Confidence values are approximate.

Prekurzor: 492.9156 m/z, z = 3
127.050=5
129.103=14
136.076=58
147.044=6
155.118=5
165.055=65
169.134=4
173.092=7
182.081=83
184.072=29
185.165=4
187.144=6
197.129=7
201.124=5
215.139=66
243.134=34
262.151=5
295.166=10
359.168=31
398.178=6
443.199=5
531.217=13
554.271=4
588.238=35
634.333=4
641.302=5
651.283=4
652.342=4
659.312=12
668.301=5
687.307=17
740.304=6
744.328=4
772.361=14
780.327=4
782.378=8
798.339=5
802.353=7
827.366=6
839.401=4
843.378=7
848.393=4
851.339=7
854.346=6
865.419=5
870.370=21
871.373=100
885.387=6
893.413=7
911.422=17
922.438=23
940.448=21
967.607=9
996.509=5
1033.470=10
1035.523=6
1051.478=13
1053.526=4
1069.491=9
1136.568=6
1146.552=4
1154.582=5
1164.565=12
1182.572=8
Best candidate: LESSNHKDIGTLY
P(correct): 0.90
Close rivals: none
Modifications: none | Precursor mass error: -0.4 ppm | Backbone bonds with an ion: 5 of 12 | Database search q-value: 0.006 | Order taken from the database: L1-E2, S3-H6, K7-D8, I9-T11
Peak identities: y1 = 182.08, y2 = 295.17, b2 = 243.13, b6 = 668.30, b8 = 911.42, b11 = 1182.57, b8-18 = 893.41, b11-18 = 1164.57, a2 = 215.14, a11 = 1154.58, imm(Y) = 136.08

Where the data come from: Organism of origin: Caenorhabditis elegans. Conditions of this sample: strain: syp-4::ha(ie29); gfp::cosa-1(meIs8); genotype: HA-tagged SYP-4, GFP-tagged COSA-1; material: meiotic nuclei from germline; time: young adult (48 hours after L1); medium: peptone-enriched nematode growth medium with E. coli OP50; treatment: bait: anti-HA antibody (SYP-4::HA); extract: anti-HA immunoprecipitation, in-gel digestion. Digestion enzyme: chymotrypsin.